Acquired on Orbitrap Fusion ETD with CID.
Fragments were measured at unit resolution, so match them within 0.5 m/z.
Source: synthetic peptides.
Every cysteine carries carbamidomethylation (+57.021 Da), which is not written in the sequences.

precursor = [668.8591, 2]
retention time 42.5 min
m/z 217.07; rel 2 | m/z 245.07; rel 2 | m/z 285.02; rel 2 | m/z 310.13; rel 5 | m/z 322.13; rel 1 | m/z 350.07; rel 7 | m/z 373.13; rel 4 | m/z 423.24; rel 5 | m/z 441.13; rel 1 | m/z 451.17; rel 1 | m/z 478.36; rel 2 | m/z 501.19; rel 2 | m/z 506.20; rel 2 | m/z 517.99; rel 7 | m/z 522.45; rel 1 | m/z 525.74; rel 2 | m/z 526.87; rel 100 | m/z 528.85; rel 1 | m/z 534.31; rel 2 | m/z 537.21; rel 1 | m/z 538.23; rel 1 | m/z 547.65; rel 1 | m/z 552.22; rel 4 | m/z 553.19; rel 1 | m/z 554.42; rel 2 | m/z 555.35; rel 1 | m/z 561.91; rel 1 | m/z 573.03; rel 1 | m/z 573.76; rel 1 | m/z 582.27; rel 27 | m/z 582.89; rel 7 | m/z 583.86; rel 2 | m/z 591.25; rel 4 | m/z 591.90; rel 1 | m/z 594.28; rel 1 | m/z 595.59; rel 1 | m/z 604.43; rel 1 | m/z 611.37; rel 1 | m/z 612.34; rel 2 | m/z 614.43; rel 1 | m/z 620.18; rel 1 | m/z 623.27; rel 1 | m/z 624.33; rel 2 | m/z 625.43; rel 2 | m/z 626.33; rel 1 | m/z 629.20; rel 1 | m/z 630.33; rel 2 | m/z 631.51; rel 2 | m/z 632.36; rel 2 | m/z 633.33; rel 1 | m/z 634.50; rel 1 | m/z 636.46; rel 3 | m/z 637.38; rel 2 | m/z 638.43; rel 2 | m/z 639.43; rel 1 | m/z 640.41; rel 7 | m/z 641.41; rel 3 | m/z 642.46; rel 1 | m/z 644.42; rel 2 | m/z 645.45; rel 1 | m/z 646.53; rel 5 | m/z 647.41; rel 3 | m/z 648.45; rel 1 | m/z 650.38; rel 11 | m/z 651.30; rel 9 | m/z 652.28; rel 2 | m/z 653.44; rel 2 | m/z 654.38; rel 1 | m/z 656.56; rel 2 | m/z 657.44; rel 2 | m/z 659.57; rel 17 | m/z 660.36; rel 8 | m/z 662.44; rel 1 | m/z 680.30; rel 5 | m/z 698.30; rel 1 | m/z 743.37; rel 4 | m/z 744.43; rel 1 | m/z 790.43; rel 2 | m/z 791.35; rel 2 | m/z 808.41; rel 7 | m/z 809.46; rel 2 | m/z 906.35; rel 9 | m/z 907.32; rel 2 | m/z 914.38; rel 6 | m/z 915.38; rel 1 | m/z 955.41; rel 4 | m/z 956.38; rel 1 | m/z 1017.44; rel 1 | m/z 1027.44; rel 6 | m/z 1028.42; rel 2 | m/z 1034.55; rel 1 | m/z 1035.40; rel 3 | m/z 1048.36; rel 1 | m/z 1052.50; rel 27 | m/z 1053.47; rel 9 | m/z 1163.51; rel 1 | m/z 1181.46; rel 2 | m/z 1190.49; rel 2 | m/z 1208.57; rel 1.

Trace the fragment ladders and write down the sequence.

The 2+ precursor at m/z 668.8591 corresponds to a neutral mass of 1335.704 Da.

We read the y series from the C-terminus, starting from water plus a proton (19.018):
y2 310.13: +291.11 = a gap that could be C(+57.02) + M, or K/Q + Y
y3 423.24: +113.11 = L/I
y4 552.22: +128.98 = E
y5 680.30: +128.08 = K/Q
y6 808.41: +128.11 = K/Q
y7 955.41: +147.00 = F
y8 1052.50: +97.09 = P
Gap between the last y ion and the whole peptide (MH+): 284.21 = a gap that could be F + H, or H + M(+15.99), or K/Q + R

b ions: N-terminus first, starting mass one proton (1.007):
b 914.38: +913.37 = unidentified residues
b 1027.44: +113.06 = L/I
Interval from the last b ion to the full peptide (MH+ less H2O): 291.26 = a gap that could be C(+57.02) + M, or K/Q + Y

From these steps alone: {284.21}PF(K/Q)(K/Q)EL{291.11}. L = Leu or Ile.

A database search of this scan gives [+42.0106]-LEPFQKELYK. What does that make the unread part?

Gap 284.21 -> [+42.0106]-LE (284.137)
Gap 291.11 -> YK (291.158)
Calculated mass 1335.707 Da; observed 1335.704 Da.

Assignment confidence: fairly confident, 85%
Fragment matches:
  310.13 y2
  423.24 y3
  526.87 y8++
  552.22 y4
  553.19 y4 M+1
  582.27 y9-H2O++
  591.25 y9++
  659.57 precursor-H2O++
  680.30 y5
  808.41 y6
  809.46 y6 M+1
  914.38 b7
  915.38 b7 M+1
  955.41 y7
  956.38 y7 M+1
  1027.44 b8
  1028.42 b8 M+1
  1035.40 y8-NH3
  1052.50 y8
  1053.47 y8 M+1